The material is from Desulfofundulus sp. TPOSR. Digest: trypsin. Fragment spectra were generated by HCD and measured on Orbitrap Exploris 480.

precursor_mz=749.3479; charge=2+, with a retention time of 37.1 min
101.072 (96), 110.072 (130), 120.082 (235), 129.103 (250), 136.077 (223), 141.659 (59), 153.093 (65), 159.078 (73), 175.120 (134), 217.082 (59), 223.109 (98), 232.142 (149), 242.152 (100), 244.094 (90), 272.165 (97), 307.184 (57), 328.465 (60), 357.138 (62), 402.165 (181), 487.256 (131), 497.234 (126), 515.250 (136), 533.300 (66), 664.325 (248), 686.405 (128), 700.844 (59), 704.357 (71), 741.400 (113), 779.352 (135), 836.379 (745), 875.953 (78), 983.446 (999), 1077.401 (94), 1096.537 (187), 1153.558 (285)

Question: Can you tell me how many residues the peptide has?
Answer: The peptide is 15 residues long.

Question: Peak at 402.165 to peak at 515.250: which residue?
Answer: They sit 113.085 apart, and that matches leucine or isoleucine (L/I) (residue mass 113.084).

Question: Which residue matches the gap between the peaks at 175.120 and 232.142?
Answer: The match is glycine (G): gap 57.022, residue mass 57.021.

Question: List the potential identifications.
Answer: AGDTGLFGDMAMVGR
Probability: 99%

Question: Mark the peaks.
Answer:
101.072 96 a(2)
110.072 130 unknown
120.082 235 Imm-F
129.103 250 unknown
136.077 223 unknown
141.659 59 unknown
153.093 65 unknown
159.078 73 int TG
175.120 134 y(1)
217.082 59 int DT
223.109 98 unknown
232.142 149 y(2)
242.152 100 unknown
244.094 90 b(3)
272.165 97 unknown
307.184 57 unknown
328.465 60 unknown
357.138 62 unknown
402.165 181 b(5)
487.256 131 a(6)
497.234 126 b(6)-H2O
515.250 136 b(6)
533.300 66 unknown
664.325 248 y(6)
686.405 128 unknown
700.844 59 unknown
704.357 71 unknown
741.400 113 unknown
779.352 135 y(7)
836.379 745 y(8)
875.953 78 unknown
983.446 999 y(9)
1077.401 94 unknown
1096.537 187 y(10)
1153.558 285 y(11)

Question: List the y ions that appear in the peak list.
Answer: y1, y2, y6, y7, y8, y9, y10 and y11.

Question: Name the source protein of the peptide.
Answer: UPF0173 metal-dependent hydrolase SAMN02745219_00930 (SAMN02745219_00930, A0A1M6DIU6, Desulfofundulus thermosubterraneus), residues 138 to 152.

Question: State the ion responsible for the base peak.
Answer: m/z 983.446 corresponds to y(9), i.e. the last 9 residues (FGDMAMVGR), charge 1+.

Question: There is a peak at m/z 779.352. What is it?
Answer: The peak at m/z 779.352 comes from y(7), that is, the last 7 residues (DMAMVGR), charge 1+.